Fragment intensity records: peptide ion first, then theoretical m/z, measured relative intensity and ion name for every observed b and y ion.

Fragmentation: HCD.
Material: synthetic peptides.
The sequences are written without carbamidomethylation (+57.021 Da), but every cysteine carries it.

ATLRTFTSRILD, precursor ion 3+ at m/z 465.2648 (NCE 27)
134.045 [10.0] (y1),
173.092 [13.0] (b2),
247.129 [2.0] (y2),
352.701 [2.0] (y6^2),
442.277 [3.0] (b4),
516.314 [3.0] (y4),
517.791 [8.0] (b9^2),
543.325 [4.0] (b5),
554.809 [9.0] (y9^2),
574.333 [10.0] (b10^2),
603.346 [17.0] (y5),
611.351 [100.0] (y10^2),
630.875 [12.0] (b11^2),
661.875 [54.0] (y11^2),
690.393 [6.0] (b6),
704.394 [18.0] (y6),
952.510 [1.0] (y8)

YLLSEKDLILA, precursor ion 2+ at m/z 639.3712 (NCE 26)
203.139 [50.0] (y2),
277.155 [39.0] (b2),
316.223 [1.0] (y3),
390.239 [6.0] (b3),
477.271 [2.0] (b4),
481.763 [6.0] (b8^2),
538.305 [6.0] (b9^2),
594.847 [2.0] (b10^2),
606.313 [3.0] (b5),
672.429 [3.0] (y6),
734.408 [3.0] (b6),
801.472 [3.0] (y7),
849.435 [6.0] (b7),
888.504 [18.0] (y8),
962.519 [48.0] (b8),
1001.588 [31.0] (y9),
1075.603 [100.0] (b9),
1114.672 [2.0] (y10),
1188.688 [2.0] (b10)

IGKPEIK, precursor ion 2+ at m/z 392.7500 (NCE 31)
147.113 [22.0] (y1),
171.113 [6.0] (b2),
243.650 [1.0] (y4^2),
260.197 [43.0] (y2),
299.208 [3.0] (b3),
307.697 [4.0] (y5^2),
336.208 [9.0] (y6^2),
389.239 [4.0] (y3),
396.261 [1.0] (b4),
486.292 [100.0] (y4),
525.303 [19.0] (b5),
614.387 [10.0] (y5),
638.387 [4.0] (b6),
671.409 [80.0] (y6)

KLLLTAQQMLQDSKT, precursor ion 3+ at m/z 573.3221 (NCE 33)
120.066 [45.1] (y1),
242.186 [15.7] (b2),
248.160 [25.5] (y2),
289.643 [3.9] (y5^2),
320.723 [3.9] (b6^2),
335.193 [45.1] (y3),
346.185 [9.8] (y6^2),
355.270 [33.4] (b3),
384.753 [17.7] (b7^2),
448.782 [17.7] (b8^2),
450.219 [54.9] (y4),
468.354 [53.0] (b4),
514.302 [7.8] (b9^2),
569.402 [53.0] (b5),
578.278 [72.6] (y5),
640.439 [72.6] (b6),
691.362 [100.0] (y6),
768.498 [54.9] (b7),
822.403 [64.8] (y7),
896.556 [60.8] (b8),
950.461 [21.6] (y8),
1027.597 [21.6] (b9),
1140.681 [3.9] (b10)

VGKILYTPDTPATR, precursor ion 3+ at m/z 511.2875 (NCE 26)
157.097 [1.0] (b2),
175.119 [1.0] (y1),
222.632 [18.0] (y4^2),
273.156 [5.0] (y5^2),
285.192 [3.0] (b3),
337.715 [2.0] (b6^2),
347.204 [4.0] (y3),
379.196 [100.0] (y7^2),
388.239 [10.0] (b7^2),
398.276 [5.0] (b4),
429.719 [12.0] (y8^2),
444.257 [50.0] (y4),
494.279 [2.0] (b9^2),
511.360 [9.0] (b5),
544.803 [4.0] (b10^2),
545.304 [27.0] (y5),
660.331 [17.0] (y6),
674.424 [18.0] (b6),
716.893 [4.0] (y13^2),
757.384 [49.0] (y7),
775.471 [30.0] (b7),
858.432 [2.0] (y8),
987.551 [2.0] (b9),
1088.599 [2.0] (b10)

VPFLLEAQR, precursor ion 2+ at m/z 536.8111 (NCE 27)
175.119 [2.0] (y1),
197.128 [12.0] (b2),
303.178 [1.0] (y2),
344.197 [6.0] (b3),
374.215 [6.0] (y3),
438.751 [2.0] (y7^2),
457.281 [5.0] (b4),
487.277 [100.0] (y8^2),
503.257 [14.0] (y4),
570.365 [2.0] (b5),
616.341 [27.0] (y5),
699.408 [1.0] (b6),
729.425 [22.0] (y6),
876.494 [31.0] (y7),
973.547 [8.0] (y8)

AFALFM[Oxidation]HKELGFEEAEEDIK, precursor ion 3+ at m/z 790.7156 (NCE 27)
147.113 [40.0] (y1),
219.113 [69.0] (b2),
260.197 [100.0] (y2),
290.150 [93.0] (b3),
403.234 [26.0] (b4),
481.749 [4.0] (b8^2),
504.266 [12.0] (y4),
546.271 [28.0] (b9^2),
555.253 [6.0] (y9^2),
602.813 [35.0] (b10^2),
631.324 [17.0] (b11^2),
633.309 [18.0] (y5),
640.306 [5.0] (y11^2),
697.338 [12.0] (b6),
704.346 [33.0] (y6),
704.858 [19.0] (b12^2),
768.875 [26.0] (y13^2),
769.379 [93.0] (b13^2),
833.389 [35.0] (y7),
833.900 [16.0] (b14^2),
834.397 [34.0] (b7),
837.404 [25.0] (y14^2),
869.419 [16.0] (b15^2),
910.922 [33.0] (y15^2),
933.940 [14.0] (b16^2),
962.431 [47.0] (y8),
984.456 [59.0] (y16^2),
998.461 [6.0] (b17^2),
1040.998 [45.0] (y17^2),
1055.975 [88.0] (b18^2),
1076.517 [71.0] (y18^2),
1109.500 [21.0] (y9),
1166.521 [47.0] (y10),
1204.618 [5.0] (b10),
1261.640 [7.0] (b11),
1279.605 [18.0] (y11),
1408.648 [8.0] (y12),
1537.751 [6.0] (b13)

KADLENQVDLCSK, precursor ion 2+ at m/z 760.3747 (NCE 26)
234.145 [33.3] (y2),
394.175 [66.7] (y3),
507.260 [100.0] (y4),
622.286 [33.3] (y5),
963.456 [66.7] (y8),
1013.490 [100.0] (b9),
1092.499 [33.3] (y9),
1320.610 [33.3] (y11),
1391.647 [33.3] (y12)

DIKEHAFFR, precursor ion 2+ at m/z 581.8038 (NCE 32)
175.119 [14.0] (y1),
229.118 [5.0] (b2),
322.187 [8.0] (y2),
339.180 [22.0] (y5^2),
357.213 [4.0] (b3),
403.701 [7.0] (y6^2),
467.748 [100.0] (y7^2),
469.256 [20.0] (y3),
486.256 [17.0] (b4),
524.290 [51.0] (y8^2),
540.293 [44.0] (y4),
623.315 [5.0] (b5),
677.352 [96.0] (y5),
694.352 [3.0] (b6),
806.394 [98.0] (y6),
841.420 [2.0] (b7),
934.489 [35.0] (y7),
988.489 [2.0] (b8)

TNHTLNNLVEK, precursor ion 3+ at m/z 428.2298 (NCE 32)
147.113 [61.0] (y1),
188.116 [2.0] (y3^2),
216.098 [4.0] (b2),
227.606 [3.0] (b4^2),
244.658 [4.0] (y4^2),
276.155 [65.0] (y2),
341.169 [5.0] (b6^2),
353.157 [36.0] (b3),
375.224 [100.0] (y3),
398.191 [7.0] (b7^2),
454.204 [33.0] (b4),
454.733 [2.0] (b8^2),
488.308 [29.0] (y4),
534.296 [1.0] (y9^2),
567.289 [18.0] (b5),
591.317 [1.0] (y10^2),
602.351 [16.0] (y5),
681.331 [21.0] (b6),
716.394 [10.0] (y6),
795.374 [24.0] (b7),
908.458 [2.0] (b8),
930.525 [1.0] (y8)

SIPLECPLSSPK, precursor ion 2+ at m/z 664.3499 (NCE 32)
147.113 [2.0] (y1),
201.123 [6.0] (b2),
244.166 [10.0] (y2),
298.176 [2.0] (b3),
331.198 [5.0] (y3),
418.230 [4.0] (y4),
515.766 [2.0] (y9^2),
564.292 [100.0] (y10^2),
628.366 [23.0] (y6),
788.397 [24.0] (y7),
797.386 [2.0] (b7),
917.440 [51.0] (y8),
1030.524 [22.0] (y9),
1127.577 [27.0] (y10)